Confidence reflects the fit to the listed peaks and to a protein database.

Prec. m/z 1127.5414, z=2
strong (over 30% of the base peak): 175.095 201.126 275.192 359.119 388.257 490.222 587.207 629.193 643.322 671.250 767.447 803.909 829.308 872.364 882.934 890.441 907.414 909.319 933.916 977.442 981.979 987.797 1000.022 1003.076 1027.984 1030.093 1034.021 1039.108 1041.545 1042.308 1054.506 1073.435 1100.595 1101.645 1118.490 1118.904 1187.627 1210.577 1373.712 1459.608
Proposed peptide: SISSDNNYWSPHVHELLQK (prob. 0.90)
Share of listed intensity explained: 35%
Backbone bonds with an ion: 8 of 18
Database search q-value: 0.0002
Protein match: Multiple inositol polyphosphate phosphatase 1 (LOC724619, A0A7M7MSW0)
Position in protein: 104-122
Protein's organism: Apis mellifera
Measured neutral mass: 2253.068 Da
Peak assignments:
201.126 b2
388.257 y3
490.222 b5
767.447 y6
882.934 y14++
933.916 b16++
981.979 b17-NH3++
1054.506 b18++
1100.595 y9
1187.627 y10
1373.712 y11

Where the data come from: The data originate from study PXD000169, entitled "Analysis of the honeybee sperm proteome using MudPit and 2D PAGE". Sample species: Apis mellifera. Sample details: material: sperm; time: adult male, 2-3 weeks after emergence; method: MudPIT, strong cation exchange then C18, Agilent QTOF. Digestion: trypsin.